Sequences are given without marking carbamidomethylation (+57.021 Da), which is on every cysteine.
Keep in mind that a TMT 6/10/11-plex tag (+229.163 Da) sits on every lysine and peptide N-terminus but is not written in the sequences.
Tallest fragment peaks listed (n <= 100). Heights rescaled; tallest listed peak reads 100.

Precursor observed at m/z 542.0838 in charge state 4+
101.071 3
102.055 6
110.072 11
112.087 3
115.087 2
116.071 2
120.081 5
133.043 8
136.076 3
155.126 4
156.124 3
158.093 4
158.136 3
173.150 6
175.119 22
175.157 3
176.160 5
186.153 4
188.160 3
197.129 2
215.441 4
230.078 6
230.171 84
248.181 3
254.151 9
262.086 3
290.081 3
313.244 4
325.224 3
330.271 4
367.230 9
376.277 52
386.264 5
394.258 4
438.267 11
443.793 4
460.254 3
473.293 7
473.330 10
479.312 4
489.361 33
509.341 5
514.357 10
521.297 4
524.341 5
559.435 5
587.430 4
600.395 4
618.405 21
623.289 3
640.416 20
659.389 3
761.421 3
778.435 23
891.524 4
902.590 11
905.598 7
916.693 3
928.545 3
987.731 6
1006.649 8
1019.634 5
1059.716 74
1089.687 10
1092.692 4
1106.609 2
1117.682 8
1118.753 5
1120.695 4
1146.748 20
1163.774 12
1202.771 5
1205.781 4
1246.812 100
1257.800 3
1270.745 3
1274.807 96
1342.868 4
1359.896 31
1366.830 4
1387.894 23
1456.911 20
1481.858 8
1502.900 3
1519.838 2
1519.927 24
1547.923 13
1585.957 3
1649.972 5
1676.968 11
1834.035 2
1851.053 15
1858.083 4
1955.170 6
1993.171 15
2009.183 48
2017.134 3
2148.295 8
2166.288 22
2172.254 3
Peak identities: 376.277 is y1 +K | 489.361 is y2 +L | 618.405 is y3 +E | 778.435 is y4 +C | 891.524 is y5 +I | 1106.609 is y7 +SQ | 587.430 is b1 +K | 1059.716 is b3 +KD | 1146.748 is b4 +S | 1274.807 is b5 +Q | 1387.894 is b6 +I | 1547.923 is b7 +C | 1676.968 is b8 +E | 600.395 is y3-H2O | 559.435 is a1 | 916.693 is a2 | 1118.753 is a4 | 1246.812 is a5 | 1359.896 is a6 | 1519.927 is a7 | 101.071 is Imm-Q | 102.055 is Imm-E | 133.043 is Imm-C(cam) | 230.171 is cleaved tag
Possible peptides:
1) KKDSQICELK (prob. 0.99)
Molecular formula: C84[13C]16H173N19[15N]4O26S; Share of listed intensity explained: 56%; Backbone bonds with an ion: 8 of 9; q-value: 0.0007; Taxon: Homo sapiens

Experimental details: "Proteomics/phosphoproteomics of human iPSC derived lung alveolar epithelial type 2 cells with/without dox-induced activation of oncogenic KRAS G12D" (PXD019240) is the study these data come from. Source species: Homo sapiens. Conditions of this sample: strain: iPSC line with NKX2-1 GFP and SFTPC tdTomato reporters; material: iPSC-derived alveolar epithelial type 2 cells; genotype: doxycycline-inducible KRAS G12D in AAVS1; extract: whole proteome; tmt mix: doxycycline vs vehicle. Proteolysis: trypsin. What were the spectra measured on? Q Exactive HF-X. Note that fragments of known charge are reported as if singly charged.